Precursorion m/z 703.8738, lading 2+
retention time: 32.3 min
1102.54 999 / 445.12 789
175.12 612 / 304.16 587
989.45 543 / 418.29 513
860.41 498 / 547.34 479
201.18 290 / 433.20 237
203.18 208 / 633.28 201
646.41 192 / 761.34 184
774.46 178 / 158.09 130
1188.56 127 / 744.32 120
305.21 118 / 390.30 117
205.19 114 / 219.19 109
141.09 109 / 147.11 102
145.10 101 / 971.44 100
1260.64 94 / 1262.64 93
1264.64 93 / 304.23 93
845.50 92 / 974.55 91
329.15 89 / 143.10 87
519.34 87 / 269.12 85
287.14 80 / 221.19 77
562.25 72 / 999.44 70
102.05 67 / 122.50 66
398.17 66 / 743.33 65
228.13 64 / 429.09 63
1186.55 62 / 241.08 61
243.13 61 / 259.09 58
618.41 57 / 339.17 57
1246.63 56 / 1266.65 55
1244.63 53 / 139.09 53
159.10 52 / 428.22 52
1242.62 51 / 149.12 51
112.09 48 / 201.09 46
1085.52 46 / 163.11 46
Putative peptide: (itraq8)-LEVQAEEER
Probability: 0.99
Elemental formula: C52[13C]7H99N16[15N]O22
Theoretical neutral mass: 1405.7356 Da
Error: -1.8 ppm
Cleavages seen: 8 of 8
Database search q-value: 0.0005
Residues the ladder does not order: none
Fragment ions: immonium E = 102.05, immonium R-NH3 = 112.09, y(1)-NH3 = 158.09, y(1) = 175.12, int. AE = 201.09, int. VQ = 228.13, int. EE-H2O = 241.08, int. EE = 259.09, y(2)-NH3 = 287.14, y(2) = 304.16, whole tag = 305.21, int. QAE = 329.15, a(1) = 390.30, b(1) = 418.29, int. EVQA = 428.22, y(3) = 433.20, a(2) = 519.34, b(2) = 547.34, y(4) = 562.25, a(3) = 618.41, y(5) = 633.28, b(3) = 646.41, y(6)-H2O = 743.33, y(6)-NH3 = 744.32, y(6) = 761.34, b(4) = 774.46, b(5) = 845.50, y(7) = 860.41, y(8)-H2O = 971.44, b(6) = 974.55, y(8) = 989.45

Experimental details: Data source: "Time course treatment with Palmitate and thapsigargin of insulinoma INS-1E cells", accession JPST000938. Sample organism: Rattus rattus. Sample details: material: INS-1E insulinoma cells; strain: INS-1E. Protease used: trypsin. Data were collected with HCD fragmentation on LTQ Orbitrap Velos.